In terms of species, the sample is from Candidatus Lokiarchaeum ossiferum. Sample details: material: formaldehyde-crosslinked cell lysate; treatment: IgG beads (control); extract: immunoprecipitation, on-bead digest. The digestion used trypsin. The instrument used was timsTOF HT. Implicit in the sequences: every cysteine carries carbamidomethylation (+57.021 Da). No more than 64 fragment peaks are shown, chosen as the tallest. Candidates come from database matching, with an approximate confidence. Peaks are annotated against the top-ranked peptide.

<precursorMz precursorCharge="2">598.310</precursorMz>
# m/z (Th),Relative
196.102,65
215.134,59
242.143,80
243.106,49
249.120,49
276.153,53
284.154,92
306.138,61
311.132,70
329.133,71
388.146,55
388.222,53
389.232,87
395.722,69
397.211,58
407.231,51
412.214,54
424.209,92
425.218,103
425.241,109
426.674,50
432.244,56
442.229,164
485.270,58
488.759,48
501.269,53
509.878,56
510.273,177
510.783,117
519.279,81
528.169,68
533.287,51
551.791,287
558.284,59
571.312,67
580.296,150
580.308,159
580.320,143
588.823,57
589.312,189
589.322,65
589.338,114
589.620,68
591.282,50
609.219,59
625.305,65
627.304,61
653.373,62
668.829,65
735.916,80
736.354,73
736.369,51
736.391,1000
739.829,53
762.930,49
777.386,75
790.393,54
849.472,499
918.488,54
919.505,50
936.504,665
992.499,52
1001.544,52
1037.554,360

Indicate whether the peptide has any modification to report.
The answer is no.

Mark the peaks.
y(2) = 276.15 | y(5) = 589.32 | y(6) = 736.39 | y(7) = 849.47 | y(7)++ = 425.24 | y(8) = 936.50 | y(9) = 1037.55 | y(9)++ = 519.28 | b(7) = 736.35 | y(5)-H2O = 571.31 | y(8)-H2O = 918.49 | y(9)-H2O++ = 510.27 | b(5)-H2O = 442.23 | parent-H2O++ = 589.31

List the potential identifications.
GTTSLFEALEK (confidence 99%)

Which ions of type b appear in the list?
b7.

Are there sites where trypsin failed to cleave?
No, none.

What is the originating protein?
VWFA domain-containing protein (NEF87_002797, A0ABY6HUH9), residues 116 to 126.

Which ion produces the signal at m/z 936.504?
That's y(8) at m/z 936.504, in other words the last 8 residues (SLFEALEK), charge 1+.